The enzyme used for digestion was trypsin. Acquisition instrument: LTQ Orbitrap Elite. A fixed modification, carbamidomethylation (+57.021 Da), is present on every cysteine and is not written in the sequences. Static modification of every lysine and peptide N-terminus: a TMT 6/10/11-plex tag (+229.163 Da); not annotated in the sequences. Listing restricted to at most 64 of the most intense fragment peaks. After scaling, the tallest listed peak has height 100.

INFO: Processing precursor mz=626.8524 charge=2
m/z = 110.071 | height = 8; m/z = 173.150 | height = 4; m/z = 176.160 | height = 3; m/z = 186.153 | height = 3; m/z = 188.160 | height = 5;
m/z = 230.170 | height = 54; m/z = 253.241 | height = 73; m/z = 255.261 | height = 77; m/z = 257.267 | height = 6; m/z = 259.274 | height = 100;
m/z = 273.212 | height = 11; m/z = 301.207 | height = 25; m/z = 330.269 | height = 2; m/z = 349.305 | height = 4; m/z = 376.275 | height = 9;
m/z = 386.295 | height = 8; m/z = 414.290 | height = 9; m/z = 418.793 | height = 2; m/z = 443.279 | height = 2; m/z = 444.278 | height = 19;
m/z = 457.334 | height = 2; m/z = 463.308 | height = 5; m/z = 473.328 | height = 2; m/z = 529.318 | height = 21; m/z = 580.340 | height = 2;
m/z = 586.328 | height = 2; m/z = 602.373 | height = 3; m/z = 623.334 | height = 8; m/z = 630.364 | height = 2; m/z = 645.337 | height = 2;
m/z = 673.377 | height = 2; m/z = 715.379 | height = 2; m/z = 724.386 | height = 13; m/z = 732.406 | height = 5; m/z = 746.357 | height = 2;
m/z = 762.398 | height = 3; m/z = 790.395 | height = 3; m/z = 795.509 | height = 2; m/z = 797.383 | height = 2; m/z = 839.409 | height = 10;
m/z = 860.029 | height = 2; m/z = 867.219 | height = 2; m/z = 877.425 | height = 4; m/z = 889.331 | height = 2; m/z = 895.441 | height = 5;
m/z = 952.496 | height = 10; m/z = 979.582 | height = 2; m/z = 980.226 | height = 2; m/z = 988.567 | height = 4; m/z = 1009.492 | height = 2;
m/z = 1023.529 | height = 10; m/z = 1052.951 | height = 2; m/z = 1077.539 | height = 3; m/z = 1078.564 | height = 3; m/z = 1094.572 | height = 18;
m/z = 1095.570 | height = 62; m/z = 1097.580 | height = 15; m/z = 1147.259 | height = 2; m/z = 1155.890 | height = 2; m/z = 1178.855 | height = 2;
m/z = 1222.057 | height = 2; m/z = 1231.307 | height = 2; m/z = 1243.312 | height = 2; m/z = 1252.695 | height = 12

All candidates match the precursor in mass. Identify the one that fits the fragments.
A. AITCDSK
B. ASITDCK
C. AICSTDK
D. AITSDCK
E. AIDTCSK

E = AIDTCSK.

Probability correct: 0.99
Peak identities: 376.275 y(1) | 463.308 y(2) | 623.334 y(3) | 724.386 y(4) | 839.409 y(5) | 952.496 y(6) | 301.207 b(1) | 414.290 b(2) | 529.318 b(3) | 630.364 b(4) | 790.395 b(5) | 877.425 b(6) | 273.212 a(1) | 386.295 a(2) | 602.373 a(4) | 762.398 a(5) | 1252.695 precursor | 230.170 intact tag